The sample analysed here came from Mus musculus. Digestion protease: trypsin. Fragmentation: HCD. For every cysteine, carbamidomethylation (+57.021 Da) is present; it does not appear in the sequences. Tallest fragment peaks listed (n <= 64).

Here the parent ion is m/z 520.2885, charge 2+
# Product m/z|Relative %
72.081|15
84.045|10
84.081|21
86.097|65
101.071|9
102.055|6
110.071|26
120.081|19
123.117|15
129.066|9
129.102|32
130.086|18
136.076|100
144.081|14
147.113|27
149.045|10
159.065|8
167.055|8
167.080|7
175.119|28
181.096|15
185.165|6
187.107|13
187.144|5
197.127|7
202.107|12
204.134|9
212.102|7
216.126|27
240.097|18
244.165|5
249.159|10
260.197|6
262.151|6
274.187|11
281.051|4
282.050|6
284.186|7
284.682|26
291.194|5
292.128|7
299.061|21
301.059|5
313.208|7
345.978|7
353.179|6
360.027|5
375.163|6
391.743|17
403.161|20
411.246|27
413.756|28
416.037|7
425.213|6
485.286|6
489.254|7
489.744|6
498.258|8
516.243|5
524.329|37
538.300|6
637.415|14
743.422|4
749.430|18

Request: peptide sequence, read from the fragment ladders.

The precursor, m/z 520.2885 with charge state 2+, has neutral mass 1038.562 Da.

y fragments, read from the C-terminus, starting with one water and one proton (19.018):
y1 175.119: +156.101 = R
y2 274.187: +99.068 = V
y3 411.246: +137.059 = H
y4 524.329: +113.083 = L/I
y5 637.415: +113.086 = L/I
From the final y ion to the full peptide (MH+): 402.15 = an open gap

Here is the b series, read from the N-terminus and starting from a proton (1.007):
b ion 240.097: +239.090 = an open gap
b ion 403.161: +163.064 = Y
b ion 516.243: +113.082 = L/I

That gives <239.090>YLLHVR; these steps do not settle the rest. Each L may be isoleucine.

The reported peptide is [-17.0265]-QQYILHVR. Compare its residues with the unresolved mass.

[-17.0265]-QQ weighs 239.091, for the gap of 239.090.
Peptide mass: 1038.561 Da (calculated).

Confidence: 99%
Marked peaks:
- immonium V, 72.081
- a1, 84.045
- immonium L/I, 86.097
- immonium Q, 101.071
- immonium H, 110.071
- immonium Y, 136.076
- y1, 175.119
- a2, 212.102
- b2, 240.097
- y2, 274.187
- QY internal, 292.128
- a3, 375.163
- b3, 403.161
- y3, 411.246
- b4, 516.243
- y4, 524.329
- y5, 637.415